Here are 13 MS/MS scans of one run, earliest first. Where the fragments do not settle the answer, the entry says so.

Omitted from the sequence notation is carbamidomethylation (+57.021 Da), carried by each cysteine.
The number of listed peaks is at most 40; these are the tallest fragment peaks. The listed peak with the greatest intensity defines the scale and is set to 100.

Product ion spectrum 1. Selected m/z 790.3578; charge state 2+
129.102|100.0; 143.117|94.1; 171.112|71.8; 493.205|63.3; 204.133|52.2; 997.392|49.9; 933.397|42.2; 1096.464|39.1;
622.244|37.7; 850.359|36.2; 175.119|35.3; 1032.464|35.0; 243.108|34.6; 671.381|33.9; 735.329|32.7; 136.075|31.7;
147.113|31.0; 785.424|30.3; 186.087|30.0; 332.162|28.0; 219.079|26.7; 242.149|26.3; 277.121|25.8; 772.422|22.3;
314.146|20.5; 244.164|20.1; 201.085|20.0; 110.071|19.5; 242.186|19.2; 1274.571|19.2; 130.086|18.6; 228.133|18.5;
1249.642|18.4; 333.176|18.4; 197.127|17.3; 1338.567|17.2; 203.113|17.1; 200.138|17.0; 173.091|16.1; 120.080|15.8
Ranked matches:
1. GLAGGQVM[+15.9949]DLECEGK - confident
PTMs: oxidation on M8; Molecular formula: C63H106N18O25S2; Precursor mass error: -0.5 ppm; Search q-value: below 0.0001
Peak assignments:
147.113	y1+ +K
204.133	y2+ +G
333.176	y3+ +E
493.205	y4+ +C
622.244	y5+ +E
735.329	y6+ +L
850.359	y7+ +D
997.392	y8+ +M[+15.9949]
1096.464	y9+ +V
1338.567	y12+ +GGQ
171.112	b2+ +GL
242.149	b3+ +A
129.102	y1-H2O+
130.086	y1-NH3+
933.397	y8-CH4SO+
1032.464	y9-CH4SO+
1274.571	y12-CH4SO+
143.117	a2+
186.087	int(GQ)
200.138	int(QV-CO)
228.133	int(QV)
243.108	int(GGQ)
314.146	int(AGGQ)

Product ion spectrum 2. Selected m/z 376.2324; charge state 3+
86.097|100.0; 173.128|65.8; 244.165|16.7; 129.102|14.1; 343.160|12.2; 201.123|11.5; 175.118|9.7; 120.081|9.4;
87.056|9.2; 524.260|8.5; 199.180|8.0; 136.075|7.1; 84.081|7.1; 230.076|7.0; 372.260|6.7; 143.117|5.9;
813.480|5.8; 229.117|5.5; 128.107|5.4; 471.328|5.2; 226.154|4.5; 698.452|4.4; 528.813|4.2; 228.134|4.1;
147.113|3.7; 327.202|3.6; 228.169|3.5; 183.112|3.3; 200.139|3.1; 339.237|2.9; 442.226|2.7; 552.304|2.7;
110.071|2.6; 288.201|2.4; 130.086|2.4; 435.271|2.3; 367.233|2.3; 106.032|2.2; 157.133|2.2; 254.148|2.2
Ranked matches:
1. AKVEEVVPKK - likely
2. AKVEEVVKPK - unlikely
The order of two neighbouring residues is in doubt.
Peak assignments (first sequence):
147.113	y1+ +K
372.260	y3+ +PK
471.328	y4+ +V
200.139	b2+ +AK
129.102	y1-H2O+
130.086	y1-NH3+
183.112	b2-NH3+
84.081	imm(K-NH3)

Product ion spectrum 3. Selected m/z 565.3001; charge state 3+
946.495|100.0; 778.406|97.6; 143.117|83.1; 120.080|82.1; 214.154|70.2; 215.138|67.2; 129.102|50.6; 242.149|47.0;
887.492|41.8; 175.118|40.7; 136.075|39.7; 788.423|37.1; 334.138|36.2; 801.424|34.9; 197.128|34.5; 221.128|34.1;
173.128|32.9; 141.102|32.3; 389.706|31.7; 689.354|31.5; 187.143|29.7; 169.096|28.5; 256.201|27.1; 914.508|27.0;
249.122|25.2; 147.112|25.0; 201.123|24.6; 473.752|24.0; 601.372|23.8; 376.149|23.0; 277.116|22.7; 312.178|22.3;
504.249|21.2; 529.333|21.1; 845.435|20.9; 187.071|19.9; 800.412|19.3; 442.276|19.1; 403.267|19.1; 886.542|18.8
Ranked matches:
1. LSTFEGIPAPYDKQK - probable
PTMs: none; Molecular formula: C78H120N18O24; Precursor mass error: +3.6 ppm; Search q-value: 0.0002
Peak assignments:
147.112	y1+ +K
403.267	y3+ +KQ
778.406	y6+ +PYD
389.706	y6++
946.495	y8+ +PA
473.752	y8++
201.123	b2+ +LS
845.435	b8+
129.102	y1-H2O+
173.128	a2+
334.138	int(FEG)
376.149	int(PYD)
120.080	imm(F)
136.075	imm(Y)

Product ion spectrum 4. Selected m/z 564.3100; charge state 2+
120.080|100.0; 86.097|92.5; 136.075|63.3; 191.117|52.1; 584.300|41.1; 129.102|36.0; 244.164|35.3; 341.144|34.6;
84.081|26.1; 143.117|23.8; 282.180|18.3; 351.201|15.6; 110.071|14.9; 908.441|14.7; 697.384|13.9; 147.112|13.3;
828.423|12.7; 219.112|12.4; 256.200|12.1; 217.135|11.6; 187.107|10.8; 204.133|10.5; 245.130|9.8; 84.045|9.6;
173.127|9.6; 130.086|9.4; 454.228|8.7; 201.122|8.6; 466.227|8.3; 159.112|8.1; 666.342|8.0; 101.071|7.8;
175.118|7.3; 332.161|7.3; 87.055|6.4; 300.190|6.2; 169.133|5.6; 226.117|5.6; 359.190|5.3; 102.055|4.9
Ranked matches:
1. VSIMLPQDPK - confident
PTMs: none; Molecular formula: C50H86N12O15S; Precursor mass error: -0.2 ppm; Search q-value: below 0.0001
Peak assignments:
147.112	y1+ +K
244.164	y2+ +P
359.190	y3+ +D
584.300	y5+ +PQ
697.384	y6+ +L
828.423	y7+ +M
187.107	b2+ +VS
300.190	b3+ +I
129.102	y1-H2O+
130.086	y1-NH3+
282.180	b3-H2O+
159.112	a2+
332.161	int(SIM)
341.144	int(PQD)
454.228	int(LPQD)
84.045	imm(Q-NH3)
84.081	imm(K-NH3)
86.097	imm(L/I)
101.071	imm(Q)
Likely co-fragmented peptide: AFGGQSLDFGK (2+), giving y2+ 204.133, b2+ 219.112, y3+ 351.201, y4+ 466.227, y6+ 666.342, y9+ 908.441

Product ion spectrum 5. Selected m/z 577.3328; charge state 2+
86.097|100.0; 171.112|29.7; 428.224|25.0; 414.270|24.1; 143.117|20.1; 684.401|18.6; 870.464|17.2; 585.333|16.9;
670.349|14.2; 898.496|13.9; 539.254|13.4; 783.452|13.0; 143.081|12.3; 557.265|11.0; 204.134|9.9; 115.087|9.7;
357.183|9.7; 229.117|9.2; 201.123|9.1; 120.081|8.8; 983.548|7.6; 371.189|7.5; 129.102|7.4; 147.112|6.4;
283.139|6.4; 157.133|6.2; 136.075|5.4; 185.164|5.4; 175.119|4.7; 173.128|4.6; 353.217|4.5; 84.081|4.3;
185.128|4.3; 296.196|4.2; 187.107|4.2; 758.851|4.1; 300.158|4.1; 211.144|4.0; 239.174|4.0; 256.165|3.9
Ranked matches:
1. AAIDVVGNPLGK - confident
PTMs: none; Molecular formula: C51H88N14O16; Precursor mass error: +0.7 ppm; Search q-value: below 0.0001
Peak assignments:
147.112	y1+ +K
204.134	y2+ +G
414.270	y4+ +PL
585.333	y6+ +GN
684.401	y7+ +V
898.496	y9+ +DV
143.081	b2+ +AA
256.165	b3+ +I
371.189	b4+ +D
129.102	y1-H2O+
187.107	y2-NH3+
115.087	a2+
143.117	int(LG-CO)
157.133	int(AI-CO)
171.112	int(LG)
185.128	int(AI)
201.123	int(ID-CO)
211.144	int(PL)
229.117	int(ID)
84.081	imm(K-NH3)
86.097	imm(L/I)

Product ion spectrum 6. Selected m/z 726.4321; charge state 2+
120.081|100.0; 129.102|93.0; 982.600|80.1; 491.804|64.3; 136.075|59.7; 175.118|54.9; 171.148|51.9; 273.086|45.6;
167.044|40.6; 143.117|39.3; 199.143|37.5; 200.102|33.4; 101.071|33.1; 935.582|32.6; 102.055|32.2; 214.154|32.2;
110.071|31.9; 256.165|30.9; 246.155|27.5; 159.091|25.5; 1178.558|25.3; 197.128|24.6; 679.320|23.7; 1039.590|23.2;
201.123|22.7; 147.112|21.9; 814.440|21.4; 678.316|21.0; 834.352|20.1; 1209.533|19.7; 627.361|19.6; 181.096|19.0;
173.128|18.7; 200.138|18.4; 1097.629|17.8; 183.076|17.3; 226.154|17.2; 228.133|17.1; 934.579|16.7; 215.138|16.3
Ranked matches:
1. VVGVDPGKDIAILR - probable
PTMs: none; Molecular formula: C65H114N18O19; Precursor mass error: -0.8 ppm; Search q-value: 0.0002
Peak assignments:
175.118	y1+ +R
982.600	y9+
491.804	y9++
1097.629	y10+ +D
627.361	y12++ +GV
199.143	b2+ +VV
256.165	b3+ +G
171.148	a2+

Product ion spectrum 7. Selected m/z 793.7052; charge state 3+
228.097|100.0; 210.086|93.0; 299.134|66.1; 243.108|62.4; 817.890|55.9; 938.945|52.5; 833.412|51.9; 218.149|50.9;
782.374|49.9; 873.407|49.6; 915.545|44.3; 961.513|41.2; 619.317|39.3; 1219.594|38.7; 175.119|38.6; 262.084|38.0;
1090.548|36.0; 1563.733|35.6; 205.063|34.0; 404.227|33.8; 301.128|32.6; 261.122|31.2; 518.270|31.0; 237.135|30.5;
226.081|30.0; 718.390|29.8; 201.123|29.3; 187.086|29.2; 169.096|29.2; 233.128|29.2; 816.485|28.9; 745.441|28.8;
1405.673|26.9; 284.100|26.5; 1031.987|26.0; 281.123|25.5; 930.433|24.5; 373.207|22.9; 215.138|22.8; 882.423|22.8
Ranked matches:
1. GTSAWNQAGTWEEKDVTNWAK - confident
PTMs: none; Molecular formula: C105H151N29O35; Precursor mass error: +0.4 ppm; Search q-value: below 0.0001
Peak assignments:
218.149	y2+ +AK
404.227	y3+ +W
518.270	y4+ +N
619.317	y5+ +T
718.390	y6+ +V
833.412	y7+ +D
961.513	y8+ +K
1090.548	y9+ +E
1219.594	y10+ +E
1405.673	y11+ +W
1563.733	y13+ +GT
782.374	y13++
817.890	y14++ +A
938.945	y16++ +NQ
1031.987	y17++ +W
201.123	y2-NH3+
873.407	y15-NH3++
930.433	y16-NH3++
228.097	b3-H2O+
299.134	b4-H2O+
243.108	int(NQ)
301.128	int(WN)

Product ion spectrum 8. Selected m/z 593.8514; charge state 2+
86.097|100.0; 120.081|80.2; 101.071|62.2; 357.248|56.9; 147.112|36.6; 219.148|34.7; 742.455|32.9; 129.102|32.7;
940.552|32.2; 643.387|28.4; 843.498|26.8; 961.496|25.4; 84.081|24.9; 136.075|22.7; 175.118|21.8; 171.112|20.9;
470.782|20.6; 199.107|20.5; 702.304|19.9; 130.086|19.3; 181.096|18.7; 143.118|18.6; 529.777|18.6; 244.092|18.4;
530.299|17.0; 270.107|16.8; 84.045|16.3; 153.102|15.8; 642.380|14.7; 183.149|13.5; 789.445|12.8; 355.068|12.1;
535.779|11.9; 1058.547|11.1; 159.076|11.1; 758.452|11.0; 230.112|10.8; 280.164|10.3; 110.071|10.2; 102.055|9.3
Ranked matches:
1. FVPTVLQNLR - confident
PTMs: none; Molecular formula: C55H91N15O14; Precursor mass error: +1.1 ppm; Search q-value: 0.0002
Peak assignments:
175.118	y1+ +R
530.299	y4+ +QNL
643.387	y5+ +L
742.455	y6+ +V
843.498	y7+ +T
940.552	y8+ +P
470.782	y8++
219.148	a2+
84.045	imm(Q-NH3)
86.097	imm(L/I)
101.071	imm(Q)
120.081	imm(F)

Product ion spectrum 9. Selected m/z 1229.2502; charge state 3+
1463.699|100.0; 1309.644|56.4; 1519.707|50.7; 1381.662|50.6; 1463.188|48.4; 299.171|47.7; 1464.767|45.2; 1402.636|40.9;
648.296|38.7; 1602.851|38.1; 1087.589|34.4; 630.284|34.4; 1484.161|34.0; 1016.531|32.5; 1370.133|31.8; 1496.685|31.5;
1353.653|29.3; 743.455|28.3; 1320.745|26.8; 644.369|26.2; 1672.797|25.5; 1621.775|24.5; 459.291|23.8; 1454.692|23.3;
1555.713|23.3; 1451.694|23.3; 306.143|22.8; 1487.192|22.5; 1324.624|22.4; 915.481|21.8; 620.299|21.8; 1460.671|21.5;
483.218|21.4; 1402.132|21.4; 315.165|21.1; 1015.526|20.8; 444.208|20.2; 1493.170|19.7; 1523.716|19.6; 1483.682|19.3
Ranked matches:
1. DGGITGFIYGSPNFDDGDRVETTAIATGDVANGGVVK - probable
PTMs: none; Molecular formula: C159H245N43O58; Precursor mass error: -6.9 ppm; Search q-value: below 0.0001
Peak assignments:
459.291	y5+
644.369	y7+ +AN
915.481	y10+ +GDV
1016.531	y11+ +T
1087.589	y12+ +A
1602.851	y17+
1015.526	y21++
1309.644	y26++
1381.662	y28++ +GS
1463.188	y29++ +Y
1621.775	y32++ +GFI
444.208	b5+
648.296	b7+ +GF
1454.692	y29-NH3++
483.218	b6-H2O+
630.284	b7-H2O+
620.299	a7+
306.143	int(TGF)
1463.699	y29++ iso1

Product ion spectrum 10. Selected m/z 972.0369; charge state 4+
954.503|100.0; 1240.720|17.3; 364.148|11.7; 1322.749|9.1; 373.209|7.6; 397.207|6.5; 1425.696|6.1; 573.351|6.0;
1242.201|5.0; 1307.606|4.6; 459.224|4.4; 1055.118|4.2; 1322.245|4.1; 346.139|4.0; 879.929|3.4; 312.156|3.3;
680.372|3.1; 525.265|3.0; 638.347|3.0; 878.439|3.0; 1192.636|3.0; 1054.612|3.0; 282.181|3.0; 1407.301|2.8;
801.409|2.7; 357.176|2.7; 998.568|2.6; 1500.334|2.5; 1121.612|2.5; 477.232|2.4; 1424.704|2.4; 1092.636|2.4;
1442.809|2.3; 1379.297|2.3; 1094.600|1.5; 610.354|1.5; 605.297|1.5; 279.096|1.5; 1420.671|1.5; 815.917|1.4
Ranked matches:
1. FDTLQPALDAGLYPTVVVDRPVIQQILLEHGIPEK - probable
PTMs: none; Molecular formula: C179H286N44O52; Precursor mass error: +2.5 ppm; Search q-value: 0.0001
Peak assignments:
373.209	y3+ +PEK
680.372	y6+ +HGI
1240.720	y22++
1322.245	y23++ +Y
1407.301	y25++ +GL
1442.809	y26++ +A
1500.334	y27++ +D
364.148	b3+ +FDT
477.232	b4+ +L
605.297	b5+ +Q
346.139	b3-H2O+
459.224	b4-H2O+
282.181	int(PAL)
357.176	int(LDAG)
397.207	int(PALD)
525.265	int(PALDAG)
1322.749	y23++ iso1

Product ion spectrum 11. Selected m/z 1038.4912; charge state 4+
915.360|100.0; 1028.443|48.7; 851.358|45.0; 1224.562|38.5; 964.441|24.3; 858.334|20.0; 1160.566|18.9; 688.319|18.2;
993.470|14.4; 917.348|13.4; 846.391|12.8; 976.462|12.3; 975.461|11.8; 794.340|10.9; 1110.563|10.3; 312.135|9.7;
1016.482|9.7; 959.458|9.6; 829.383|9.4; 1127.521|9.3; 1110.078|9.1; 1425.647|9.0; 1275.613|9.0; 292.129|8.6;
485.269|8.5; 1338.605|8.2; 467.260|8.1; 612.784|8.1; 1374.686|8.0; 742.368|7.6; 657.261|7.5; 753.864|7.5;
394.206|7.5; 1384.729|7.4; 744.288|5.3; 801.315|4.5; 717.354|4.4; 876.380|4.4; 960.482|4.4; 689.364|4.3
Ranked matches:
1. VVNTATMEFPMTALVEAYQVSNGNSASNPVIGGGSGYM[+15.9949]DR - probable
PTMs: oxidation on M38; Molecular formula: C176H276N48O62S3; Precursor mass error: +6.6 ppm; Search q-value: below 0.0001
Peak assignments:
657.261	y5+
744.288	y6+ +S
801.315	y7+ +G
858.334	y8+ +G
915.360	y9+ +G
1028.443	y10+ +I
1127.521	y11+ +V
1224.562	y12+ +P
612.784	y12++
1338.605	y13+ +N
1425.647	y14+ +S
485.269	b5+
717.354	b7+ +TM
846.391	b8+ +E
993.470	b9+ +F
794.340	y8-CH4SO+
851.358	y9-CH4SO+
964.441	y10-CH4SO+
1160.566	y12-CH4SO+
467.260	b5-H2O+
829.383	b8-NH3+
975.461	b9-H2O+
689.364	a7+
292.129	int(YQ)
976.462	b9-H2O+ iso1

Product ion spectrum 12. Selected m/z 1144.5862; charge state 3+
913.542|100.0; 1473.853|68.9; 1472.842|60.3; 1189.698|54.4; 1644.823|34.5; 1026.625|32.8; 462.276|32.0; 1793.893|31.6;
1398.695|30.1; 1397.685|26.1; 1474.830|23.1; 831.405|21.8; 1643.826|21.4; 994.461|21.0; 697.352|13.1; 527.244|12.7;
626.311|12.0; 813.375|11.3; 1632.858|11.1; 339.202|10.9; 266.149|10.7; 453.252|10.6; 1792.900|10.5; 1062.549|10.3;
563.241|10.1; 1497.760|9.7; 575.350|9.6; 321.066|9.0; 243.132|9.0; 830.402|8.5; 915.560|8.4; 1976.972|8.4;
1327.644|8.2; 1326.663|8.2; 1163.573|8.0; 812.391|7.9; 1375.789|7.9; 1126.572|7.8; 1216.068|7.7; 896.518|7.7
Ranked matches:
1. TFNEAGPIPSNVEVAICCPSVYLPQLLSSLR - probable
PTMs: only the fixed ones; Molecular formula: C152H243N39O47S2; Precursor mass error: +3.0 ppm; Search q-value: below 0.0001
Peak assignments:
575.350	y5+
913.542	y8+ +PQL
1026.625	y9+ +L
1189.698	y10+ +Y
1375.789	y12+ +SV
1472.842	y13+ +P
1632.858	y14+ +C
1792.900	y15+ +C
563.241	b5+
830.402	b8+ +GPI
896.518	y8-NH3+
812.391	b8-H2O+
813.375	b8-NH3+
321.066	int(CC)
339.202	int(LPQ)
527.244	int(PSNVE)
626.311	int(PSNVEV)
1473.853	y13+ iso1

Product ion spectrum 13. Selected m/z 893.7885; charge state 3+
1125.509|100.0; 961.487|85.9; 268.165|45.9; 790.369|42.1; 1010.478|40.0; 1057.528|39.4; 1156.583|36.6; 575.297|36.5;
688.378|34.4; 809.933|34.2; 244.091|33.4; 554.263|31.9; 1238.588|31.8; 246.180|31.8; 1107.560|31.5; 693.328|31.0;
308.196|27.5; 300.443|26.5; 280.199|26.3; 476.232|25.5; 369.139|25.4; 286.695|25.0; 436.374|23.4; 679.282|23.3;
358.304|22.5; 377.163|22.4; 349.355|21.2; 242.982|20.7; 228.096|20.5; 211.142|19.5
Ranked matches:
1. SGLQNATSIASMILTTECIIVDDVK - possible
Peak assignments:
246.180	y2+ +VK
476.232	y4+ +DD
575.297	y5+ +V
688.378	y6+ +I
961.487	y8+ +CI
554.263	b6-NH3+

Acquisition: The sample comes from Phaeodactylum tricornutum. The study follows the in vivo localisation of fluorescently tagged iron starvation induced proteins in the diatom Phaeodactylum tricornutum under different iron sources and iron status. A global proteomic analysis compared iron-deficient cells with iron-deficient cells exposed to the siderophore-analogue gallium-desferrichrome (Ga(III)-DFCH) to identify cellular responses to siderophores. Sample conditions: material: cells. The digest was prepared with trypsin. Acquisition was done on Q Exactive Plus.